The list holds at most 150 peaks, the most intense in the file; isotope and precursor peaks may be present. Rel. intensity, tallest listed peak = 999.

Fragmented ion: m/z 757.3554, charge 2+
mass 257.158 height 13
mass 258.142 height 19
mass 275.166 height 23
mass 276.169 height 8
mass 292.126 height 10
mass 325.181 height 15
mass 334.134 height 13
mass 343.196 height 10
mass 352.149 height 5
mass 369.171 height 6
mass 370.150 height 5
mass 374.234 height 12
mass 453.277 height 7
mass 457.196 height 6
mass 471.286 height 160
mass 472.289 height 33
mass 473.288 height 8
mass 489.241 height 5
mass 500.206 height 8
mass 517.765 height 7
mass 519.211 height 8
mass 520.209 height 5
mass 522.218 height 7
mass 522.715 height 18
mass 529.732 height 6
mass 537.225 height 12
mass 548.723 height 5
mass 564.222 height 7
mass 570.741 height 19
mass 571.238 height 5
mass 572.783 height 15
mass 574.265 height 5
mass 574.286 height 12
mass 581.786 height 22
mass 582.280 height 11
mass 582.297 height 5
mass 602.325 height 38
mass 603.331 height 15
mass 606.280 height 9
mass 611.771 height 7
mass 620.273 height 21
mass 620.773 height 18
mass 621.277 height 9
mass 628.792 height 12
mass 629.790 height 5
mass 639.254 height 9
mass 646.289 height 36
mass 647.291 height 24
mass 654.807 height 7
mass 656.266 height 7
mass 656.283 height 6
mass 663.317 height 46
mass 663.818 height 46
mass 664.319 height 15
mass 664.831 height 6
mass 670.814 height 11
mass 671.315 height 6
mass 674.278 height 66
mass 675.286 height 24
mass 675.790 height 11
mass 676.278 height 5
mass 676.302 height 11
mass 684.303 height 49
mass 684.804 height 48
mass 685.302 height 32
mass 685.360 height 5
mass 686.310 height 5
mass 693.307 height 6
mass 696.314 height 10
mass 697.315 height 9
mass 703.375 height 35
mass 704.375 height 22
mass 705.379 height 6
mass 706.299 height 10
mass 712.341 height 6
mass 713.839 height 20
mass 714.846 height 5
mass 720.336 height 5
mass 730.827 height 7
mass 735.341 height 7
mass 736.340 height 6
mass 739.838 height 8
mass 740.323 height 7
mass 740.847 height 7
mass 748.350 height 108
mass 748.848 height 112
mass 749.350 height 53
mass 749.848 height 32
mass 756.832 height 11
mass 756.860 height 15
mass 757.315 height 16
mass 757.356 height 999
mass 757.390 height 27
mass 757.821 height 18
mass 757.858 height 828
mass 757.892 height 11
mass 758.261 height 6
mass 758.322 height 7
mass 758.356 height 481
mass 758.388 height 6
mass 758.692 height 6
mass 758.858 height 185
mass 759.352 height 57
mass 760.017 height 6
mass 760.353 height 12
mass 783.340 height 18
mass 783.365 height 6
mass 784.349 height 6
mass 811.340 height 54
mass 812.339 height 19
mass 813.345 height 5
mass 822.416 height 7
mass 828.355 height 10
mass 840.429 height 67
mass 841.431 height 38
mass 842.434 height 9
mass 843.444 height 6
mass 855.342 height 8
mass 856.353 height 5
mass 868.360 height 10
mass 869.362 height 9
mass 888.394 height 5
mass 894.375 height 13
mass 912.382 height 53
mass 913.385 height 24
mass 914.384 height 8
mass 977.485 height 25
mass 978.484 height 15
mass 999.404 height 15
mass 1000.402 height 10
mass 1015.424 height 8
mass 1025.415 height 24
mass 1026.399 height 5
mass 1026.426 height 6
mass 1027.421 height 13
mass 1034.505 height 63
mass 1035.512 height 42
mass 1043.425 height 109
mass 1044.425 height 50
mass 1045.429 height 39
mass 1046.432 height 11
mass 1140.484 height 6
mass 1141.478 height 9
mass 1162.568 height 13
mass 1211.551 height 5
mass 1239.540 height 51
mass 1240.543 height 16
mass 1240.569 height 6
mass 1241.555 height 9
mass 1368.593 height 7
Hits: {"STYQGHHTMPVQK": "99%"}
Modifications: none
Error: -11.9 ppm
Explained intensity: 76%
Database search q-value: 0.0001
Measured neutral mass: 1512.696 Da
Termini: one end was not made by the enzyme
Residues whose order the peaks leave open: none
Identified fragments: 257.16: y2-18, 258.14: y2-17, 275.17: y2, 276.17: y2 M+1, 292.13: int YQ, 325.18: int PVQ, 334.13: b3-18, 352.15: b3, 370.15: int HTM, 374.23: y3, 453.28: y4-18, 471.29: y4, 472.29: y4 M+1, 473.29: y4 M+2, 489.24: y8^2+, 519.21: b5-18, 522.22: b9^2+, 537.23: b5, 570.74: b10^2+, 571.24: b10^2+ M+1, 572.78: y10-18^2+, 581.79: y10^2+, 602.33: y5, 603.33: y5 M+1, 620.27: b11^2+, 620.77: b11^2+ M+1, 621.28: b11^2+ M+2, 646.29: a6, 647.29: a6 M+1, 654.81: y11-17^2+, 656.27: b6-18, 663.32: y11^2+, 663.82: y11^2+ M+1, 664.32: y11^2+ M+2, 674.28: b6, 675.29: b6 M+1, 684.30: b12^2+, 684.80: b12^2+ M+1, 685.30: b12^2+ M+2, 685.36: y6-18, 703.38: y6, 704.38: y6 M+1, 705.38: y6 M+2, 713.84: y12^2+, 748.35: precursor-18^2+, 748.85: precursor-17^2+, 749.35: precursor-17^2+ M+1, 749.85: precursor-17^2+ M+2, 757.36: precursor^2+, 757.86: precursor^2+ M+1, 783.34: a7, 784.35: a7 M+1, 811.34: b7, 812.34: b7 M+1, 813.35: b7 M+2, 822.42: y7-18, 840.43: y7, 841.43: y7 M+1, 842.43: y7 M+2, 843.44: y7 M+3, 894.38: b8-18, 912.38: b8, 913.39: b8 M+1, 914.38: b8 M+2, 977.49: y8, 978.48: y8 M+1, 1015.42: a9, 1025.42: b9-18, 1026.40: b9-17, 1026.43: b9-18 M+1, 1034.51: y9, 1035.51: y9 M+1, 1043.43: b9, 1044.43: b9 M+1, 1045.43: b9 M+2, 1046.43: b9 M+3, 1140.48: b10, 1162.57: y10, 1211.55: a11, 1239.54: b11, 1240.54: b11 M+1, 1241.56: b11 M+2

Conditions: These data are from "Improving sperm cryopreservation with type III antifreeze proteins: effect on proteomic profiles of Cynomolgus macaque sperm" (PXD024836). Protease: trypsin. Which instrument? timsTOF Pro.